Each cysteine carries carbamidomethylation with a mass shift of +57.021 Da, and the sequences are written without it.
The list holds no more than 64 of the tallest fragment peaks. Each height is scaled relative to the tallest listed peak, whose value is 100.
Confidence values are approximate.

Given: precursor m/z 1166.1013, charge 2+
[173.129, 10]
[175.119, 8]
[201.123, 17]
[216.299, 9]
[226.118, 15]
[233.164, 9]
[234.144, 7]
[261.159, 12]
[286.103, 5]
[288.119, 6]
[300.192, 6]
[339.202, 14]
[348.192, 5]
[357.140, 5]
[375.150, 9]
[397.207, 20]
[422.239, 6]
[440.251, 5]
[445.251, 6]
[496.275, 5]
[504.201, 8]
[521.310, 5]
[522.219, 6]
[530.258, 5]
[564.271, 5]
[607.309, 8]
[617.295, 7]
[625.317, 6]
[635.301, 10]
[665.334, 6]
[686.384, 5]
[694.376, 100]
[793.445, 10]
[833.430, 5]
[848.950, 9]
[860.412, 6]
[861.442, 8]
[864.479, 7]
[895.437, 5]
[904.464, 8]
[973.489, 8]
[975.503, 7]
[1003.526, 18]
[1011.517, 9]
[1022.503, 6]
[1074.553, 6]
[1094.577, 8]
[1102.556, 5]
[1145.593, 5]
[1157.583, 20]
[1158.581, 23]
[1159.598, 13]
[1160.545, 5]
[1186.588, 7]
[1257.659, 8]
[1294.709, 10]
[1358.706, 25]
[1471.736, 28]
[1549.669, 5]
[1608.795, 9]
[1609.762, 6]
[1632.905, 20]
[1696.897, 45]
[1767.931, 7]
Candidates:
1. FLSSEAPQITVFM[Oxidation]AVPTVYSK - 0.99
Precursor error: +0.5 ppm
Protein: Malonate--CoA ligase ACSF3, mitochondrial (Acsf3, Q3URE1)
Species: Mus musculus
Neutral mass: 2330.188 Da
Fragment annotation: 173.129 (internal LS-CO); 201.123 (internal LS); 226.118 (internal PQ); 233.164 (a2); 234.144 (y2); 261.159 (b2); 288.119 (internal SEA); 339.202 (internal PQI); 348.192 (b3); 375.150 (internal SSEA); 397.207 (y3); 440.251 (internal PQIT); 496.275 (y4); 564.271 (b5); 607.309 (a6); 617.295 (b6-H2O); 635.301 (b6); 686.384 (internal PQITVF); 694.376 (y6); 793.445 (y7); 848.950 (y15²⁺); 860.412 (b8); 864.479 (y8); 973.489 (b9); 1011.517 (y9); 1074.553 (b10); 1157.583 (parent-NH3²⁺); 1158.581 (y10); 1257.659 (y11); 1294.709 (y12-CH4SO); 1358.706 (y12); 1632.905 (y15-CH4SO); 1696.897 (y15); 1767.931 (y16)

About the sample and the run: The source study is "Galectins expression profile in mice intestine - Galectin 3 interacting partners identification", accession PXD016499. Organism of origin: Mus musculus. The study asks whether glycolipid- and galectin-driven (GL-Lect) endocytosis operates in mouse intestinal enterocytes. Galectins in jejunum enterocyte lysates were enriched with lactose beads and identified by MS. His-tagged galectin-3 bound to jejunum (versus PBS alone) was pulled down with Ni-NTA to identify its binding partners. Recorded for this sample: strain: C57BL/6; material: jejunum enterocytes. Proteolytic enzyme: trypsin. Acquired with HCD fragmentation.